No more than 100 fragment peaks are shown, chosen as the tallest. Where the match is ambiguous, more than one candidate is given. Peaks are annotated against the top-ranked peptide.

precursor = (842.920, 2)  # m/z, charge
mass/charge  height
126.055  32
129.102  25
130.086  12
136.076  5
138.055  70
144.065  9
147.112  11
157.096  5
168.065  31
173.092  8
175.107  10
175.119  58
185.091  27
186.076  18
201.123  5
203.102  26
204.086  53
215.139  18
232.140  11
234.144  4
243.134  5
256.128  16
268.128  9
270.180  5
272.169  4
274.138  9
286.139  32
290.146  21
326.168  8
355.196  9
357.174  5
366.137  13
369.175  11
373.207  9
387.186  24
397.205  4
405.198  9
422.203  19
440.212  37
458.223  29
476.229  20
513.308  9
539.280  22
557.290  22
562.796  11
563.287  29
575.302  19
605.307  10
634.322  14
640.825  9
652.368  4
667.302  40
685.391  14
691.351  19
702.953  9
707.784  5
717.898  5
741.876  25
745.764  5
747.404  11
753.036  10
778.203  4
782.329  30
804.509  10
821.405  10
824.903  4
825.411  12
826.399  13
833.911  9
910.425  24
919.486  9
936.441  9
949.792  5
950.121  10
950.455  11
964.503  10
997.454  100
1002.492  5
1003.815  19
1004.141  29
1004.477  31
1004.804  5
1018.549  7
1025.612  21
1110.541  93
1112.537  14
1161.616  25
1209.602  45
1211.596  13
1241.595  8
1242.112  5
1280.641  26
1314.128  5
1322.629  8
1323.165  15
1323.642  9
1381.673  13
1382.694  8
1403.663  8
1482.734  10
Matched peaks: 175.119 -> y1+ +R; 290.146 -> y2+ +D; 667.302 -> y5+ +FTE; 782.329 -> y6+ +D; 910.425 -> y7+ +K; 997.454 -> y8+ +S; 1110.541 -> y9+ +I; 1209.602 -> y10+ +V; 605.307 -> y10++; 1280.641 -> y11+ +A; 640.825 -> y11++; 1381.673 -> y12+ +T; 691.351 -> y12++; 1482.734 -> y13+ +T; 741.876 -> y13++; 203.102 -> b2+ +TT; 405.198 -> b4+ +TT; 476.229 -> b5+ +A; 575.302 -> b6+ +V; 1018.549 -> b10+; 185.091 -> b2-H2O+; 286.139 -> b3-H2O+; 387.186 -> b4-H2O+; 458.223 -> b5-H2O+; 557.290 -> b6-H2O+; 175.107 -> a2+; 833.911 -> parent-H2O++; 173.092 -> internal TA; 201.123 -> internal IS; 256.128 -> internal TTA-H2O; 274.138 -> internal TTA; 373.207 -> internal TTAV
Putative IDs:
1) TTTTAVISKDFTEDR - 0.99
Modified residues: none; Bond coverage: 11 of 14; Precursor neutral mass: 1683.825 Da; Order taken from the database: F11-E13

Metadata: Sample from Homo sapiens. Digestion of the proteins employed trypsin. Note that fragmentation was by HCD.